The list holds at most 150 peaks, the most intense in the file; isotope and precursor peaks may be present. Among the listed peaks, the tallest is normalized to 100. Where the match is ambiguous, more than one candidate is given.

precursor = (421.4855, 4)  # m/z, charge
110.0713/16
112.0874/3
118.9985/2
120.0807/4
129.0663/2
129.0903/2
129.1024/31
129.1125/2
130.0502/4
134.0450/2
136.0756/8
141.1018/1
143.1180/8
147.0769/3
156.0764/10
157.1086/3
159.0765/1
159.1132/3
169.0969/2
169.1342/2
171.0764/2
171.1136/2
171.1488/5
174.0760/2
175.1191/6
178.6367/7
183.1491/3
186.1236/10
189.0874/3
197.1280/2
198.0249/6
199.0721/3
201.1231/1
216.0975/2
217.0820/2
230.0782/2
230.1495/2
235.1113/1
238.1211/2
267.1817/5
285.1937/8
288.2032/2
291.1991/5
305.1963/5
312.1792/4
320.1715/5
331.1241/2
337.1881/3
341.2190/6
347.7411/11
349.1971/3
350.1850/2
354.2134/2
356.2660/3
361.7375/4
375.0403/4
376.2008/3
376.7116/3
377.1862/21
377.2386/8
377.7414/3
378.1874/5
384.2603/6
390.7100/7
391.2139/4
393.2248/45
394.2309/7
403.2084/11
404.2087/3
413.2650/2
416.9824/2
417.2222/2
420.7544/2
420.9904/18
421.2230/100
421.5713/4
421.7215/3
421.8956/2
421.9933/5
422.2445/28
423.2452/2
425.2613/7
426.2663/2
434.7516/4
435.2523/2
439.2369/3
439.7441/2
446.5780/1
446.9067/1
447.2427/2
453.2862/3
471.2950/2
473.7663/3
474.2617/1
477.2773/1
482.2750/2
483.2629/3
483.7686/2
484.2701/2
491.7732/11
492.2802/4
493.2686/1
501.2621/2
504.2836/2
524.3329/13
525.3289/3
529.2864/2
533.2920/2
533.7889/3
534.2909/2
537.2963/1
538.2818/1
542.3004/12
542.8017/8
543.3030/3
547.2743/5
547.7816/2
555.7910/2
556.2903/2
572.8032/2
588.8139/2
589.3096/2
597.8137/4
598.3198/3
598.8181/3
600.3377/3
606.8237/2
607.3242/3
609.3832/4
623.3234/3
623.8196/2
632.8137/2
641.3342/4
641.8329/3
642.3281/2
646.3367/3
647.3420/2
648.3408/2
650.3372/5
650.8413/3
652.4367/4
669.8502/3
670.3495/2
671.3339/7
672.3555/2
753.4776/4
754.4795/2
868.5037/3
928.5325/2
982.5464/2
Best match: GKVVSETNDTKVLRH (confidence 0.99)
Modifications: none; Calculated monoisotopic mass: 1681.9111 Da; Share of listed intensity explained: 28%; Cleavages seen: 13 of 14; From protein: Keratin, type I cytoskeletal 18 (KRT18, P05783); Organism: Homo sapiens; Precursor neutral mass: 1681.913 Da; Order taken from the database: G1-K2
Fragment ions: 156.0764 -> y1 +H; 312.1792 -> y2 +R; 425.2613 -> y3 +L; 524.3329 -> y4 +V; 652.4367 -> y5 +K; 753.4776 -> y6 +T; 377.2386 -> y6²⁺; 868.5037 -> y7 +D; 434.7516 -> y7²⁺; 982.5464 -> y8 +N; 491.7732 -> y8²⁺; 542.3004 -> y9²⁺ +T; 606.8237 -> y10²⁺ +E; 650.3372 -> y11²⁺ +S; 186.1236 -> b2 +GK; 285.1937 -> b3 +V; 384.2603 -> b4 +V; 471.2950 -> b5 +S; 600.3377 -> b6 +E; 483.2629 -> y8-NH3²⁺; 533.2920 -> y9-H2O²⁺; 533.7889 -> y9-NH3²⁺; 597.8137 -> y10-H2O²⁺; 641.3342 -> y11-H2O²⁺; 169.0969 -> b2-NH3; 267.1817 -> b3-H2O; 453.2862 -> b5-H2O; 356.2660 -> a4; 416.9824 -> p-H2O⁴⁺; 417.2222 -> p-NH3⁴⁺; 331.1241 -> int. TND; 110.0713 -> imm. H; 112.0874 -> imm. R-NH3; 129.1125 -> imm. R; 377.7414 -> y6²⁺+i; 426.2663 -> y3+i; 435.2523 -> y7²⁺+i; 483.7686 -> y8-NH3²⁺+i; 484.2701 -> y8-NH3²⁺+2i; 534.2909 -> y9-NH3²⁺+i; 542.8017 -> y9²⁺+i; 543.3030 -> y9²⁺+2i; 598.3198 -> y10-H2O²⁺+i; 598.8181 -> y10-H2O²⁺+2i; 607.3242 -> y10²⁺+i; 641.8329 -> y11-H2O²⁺+i; 650.8413 -> y11²⁺+i; 754.4795 -> y6+i

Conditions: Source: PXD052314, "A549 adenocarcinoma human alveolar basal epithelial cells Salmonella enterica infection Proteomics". The study covers Escherichia coli and Homo sapiens. Experimental condition: strain: A549; material: cells. The peptides were measured without protease digestion. Spectra were recorded on Orbitrap Exploris 480 using HCD fragmentation.